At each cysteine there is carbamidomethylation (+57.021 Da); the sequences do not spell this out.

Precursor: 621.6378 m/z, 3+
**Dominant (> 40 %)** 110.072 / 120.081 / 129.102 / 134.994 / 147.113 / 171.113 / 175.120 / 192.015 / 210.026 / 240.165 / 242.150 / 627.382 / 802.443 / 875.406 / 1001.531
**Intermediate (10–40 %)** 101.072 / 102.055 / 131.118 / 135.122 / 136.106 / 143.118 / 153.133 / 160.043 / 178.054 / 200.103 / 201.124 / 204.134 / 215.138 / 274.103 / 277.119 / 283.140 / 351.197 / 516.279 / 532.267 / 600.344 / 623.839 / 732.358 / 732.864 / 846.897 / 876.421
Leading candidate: IGGGDTTEHIQTHFESK(+6), probability 0.90
Mods: a heavy SILAC label on K17
Molecular formula: C73[13C]6H121N23O29
Theoretical neutral mass: 1861.8902 Da
Error: +0.7 ppm
Intensity explained: 41%
Bonds covered: 6 of 16
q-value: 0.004
Observed mass: 1861.892 Da
Residues the ladder does not order: G3-D5, T6-H13, F14-E15
Annotated peaks:
* 101.07 = imm. Q
* 102.06 = imm. E
* 110.07 = imm. H
* 120.08 = imm. F
* 135.12 = y1-H2O
* 136.11 = y1-NH3
* 143.12 = a2
* 153.13 = y1
* 171.11 = b2
* 240.17 = y2
* 274.10 = GDT internal
* 351.20 = y3-H2O
* 516.28 = y4
* 732.36 = y12²⁺
* 732.86 = y12²⁺ iso1
* 846.90 = y15²⁺
* 875.41 = y16²⁺

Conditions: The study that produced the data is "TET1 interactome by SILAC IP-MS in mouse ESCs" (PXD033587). The analysed material came from Mus musculus. The sample: material: embryonic stem cells; silac mix: Tet1 FLAG IP (light) vs empty vector IP (heavy). The protease used was trypsin. Recorded with HCD fragmentation (instrument: LTQ Orbitrap Velos).